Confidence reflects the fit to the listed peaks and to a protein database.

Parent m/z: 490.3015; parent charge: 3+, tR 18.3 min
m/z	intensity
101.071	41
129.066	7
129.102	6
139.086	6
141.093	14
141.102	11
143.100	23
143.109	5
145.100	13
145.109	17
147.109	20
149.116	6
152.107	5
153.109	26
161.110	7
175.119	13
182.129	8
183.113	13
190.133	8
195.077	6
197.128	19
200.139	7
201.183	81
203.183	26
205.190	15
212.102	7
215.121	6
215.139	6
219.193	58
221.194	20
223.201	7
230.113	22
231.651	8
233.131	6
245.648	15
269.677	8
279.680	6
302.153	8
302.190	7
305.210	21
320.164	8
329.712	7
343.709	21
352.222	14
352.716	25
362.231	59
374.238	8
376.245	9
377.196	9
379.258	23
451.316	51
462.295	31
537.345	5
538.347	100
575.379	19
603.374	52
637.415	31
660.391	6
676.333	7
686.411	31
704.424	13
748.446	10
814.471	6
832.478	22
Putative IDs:
1. (itraq8)-GQLTQVSK(itraq8) (prob. 99%)
Elemental formula: C50[13C]14H113N17[15N]2O19
Matched intensity: 43%
Backbone bonds with an ion: 6 of 7
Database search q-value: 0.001
From protein: Fructose-1,6-bisphosphate aldolase (fbaA, B0JLP5)
Residues: 347-354
Protein's organism: Microcystis aeruginosa
Neutral mass: 1467.883 Da
Order taken from the database: Q2-L3
Peak annotations:
101.071	41	imm. Q
129.066	7	unassigned
129.102	6	unassigned
139.086	6	unassigned
141.093	14	unassigned
141.102	11	unassigned
143.100	23	unassigned
143.109	5	unassigned
145.100	13	unassigned
145.109	17	unassigned
147.109	20	unassigned
149.116	6	unassigned
152.107	5	unassigned
153.109	26	unassigned
161.110	7	unassigned
175.119	13	unassigned
182.129	8	unassigned
183.113	13	unassigned
190.133	8	unassigned
195.077	6	unassigned
197.128	19	unassigned
200.139	7	unassigned
201.183	81	unassigned
203.183	26	unassigned
205.190	15	unassigned
212.102	7	unassigned
215.121	6	unassigned
215.139	6	unassigned
219.193	58	unassigned
221.194	20	unassigned
223.201	7	unassigned
230.113	22	unassigned
231.651	8	unassigned
233.131	6	unassigned
245.648	15	unassigned
269.677	8	y_2++
279.680	6	unassigned
302.153	8	unassigned
302.190	7	unassigned
305.210	21	intact tag
320.164	8	unassigned
329.712	7	unassigned
343.709	21	unassigned
352.222	14	unassigned
352.716	25	unassigned
362.231	59	b_1
374.238	8	y_4-H2O++
376.245	9	unassigned
377.196	9	unassigned
379.258	23	unassigned
451.316	51	y_1
462.295	31	a_2
537.345	5	unassigned
538.347	100	y_2
575.379	19	a_3
603.374	52	b_3
637.415	31	y_3
660.391	6	unassigned
676.333	7	unassigned
686.411	31	b_4-H2O
704.424	13	b_4
748.446	10	y_4-NH3
814.471	6	b_5-H2O
832.478	22	b_5

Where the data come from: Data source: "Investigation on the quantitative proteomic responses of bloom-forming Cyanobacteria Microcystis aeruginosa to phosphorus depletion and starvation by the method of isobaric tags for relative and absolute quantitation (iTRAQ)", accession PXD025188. Organism: Microcystis aeruginosa. Conditions of this sample: strain: FACHB-905; material: cells; medium: BG-11 with varied phosphorus; time: 7 days; mixed conditions: phosphorus 5.4 mg/L (2 replicates), 0.054 mg/L (3 replicates), 0 mg/L (3 replicates); fraction: SCX fraction 7. Digestion of the proteins employed trypsin. Instrument: Q Exactive HF, HCD.